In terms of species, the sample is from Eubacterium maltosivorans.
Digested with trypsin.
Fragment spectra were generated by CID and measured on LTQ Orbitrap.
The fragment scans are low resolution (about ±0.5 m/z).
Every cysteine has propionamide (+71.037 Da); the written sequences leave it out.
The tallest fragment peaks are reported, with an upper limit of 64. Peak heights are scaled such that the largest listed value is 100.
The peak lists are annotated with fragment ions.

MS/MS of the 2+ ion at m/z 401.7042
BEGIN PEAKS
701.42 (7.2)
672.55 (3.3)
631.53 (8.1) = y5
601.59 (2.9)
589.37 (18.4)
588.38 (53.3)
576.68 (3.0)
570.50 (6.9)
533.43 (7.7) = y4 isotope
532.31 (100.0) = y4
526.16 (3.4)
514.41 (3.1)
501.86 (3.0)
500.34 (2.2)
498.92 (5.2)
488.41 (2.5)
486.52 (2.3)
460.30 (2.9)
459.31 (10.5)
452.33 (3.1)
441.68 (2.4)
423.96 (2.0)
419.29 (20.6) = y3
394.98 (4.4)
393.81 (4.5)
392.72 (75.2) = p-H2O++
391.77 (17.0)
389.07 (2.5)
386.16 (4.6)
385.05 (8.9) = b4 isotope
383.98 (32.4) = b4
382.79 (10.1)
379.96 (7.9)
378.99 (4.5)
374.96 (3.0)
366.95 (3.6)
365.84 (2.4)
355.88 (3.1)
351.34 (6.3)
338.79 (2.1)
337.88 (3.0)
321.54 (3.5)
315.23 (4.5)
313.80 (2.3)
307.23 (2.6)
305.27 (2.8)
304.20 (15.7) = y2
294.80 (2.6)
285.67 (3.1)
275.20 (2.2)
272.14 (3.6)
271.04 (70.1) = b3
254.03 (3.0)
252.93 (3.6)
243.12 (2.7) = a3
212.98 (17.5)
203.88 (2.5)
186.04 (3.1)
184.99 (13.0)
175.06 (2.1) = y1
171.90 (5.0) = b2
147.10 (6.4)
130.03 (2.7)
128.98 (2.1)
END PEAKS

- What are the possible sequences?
  1. NGVIDER, 98%

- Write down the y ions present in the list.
  y1, y2, y3, y4 and y5.

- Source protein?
  CO-methylating acetyl-CoA synthase (cdhC, A0A4P9CC37), residues 540 to 546.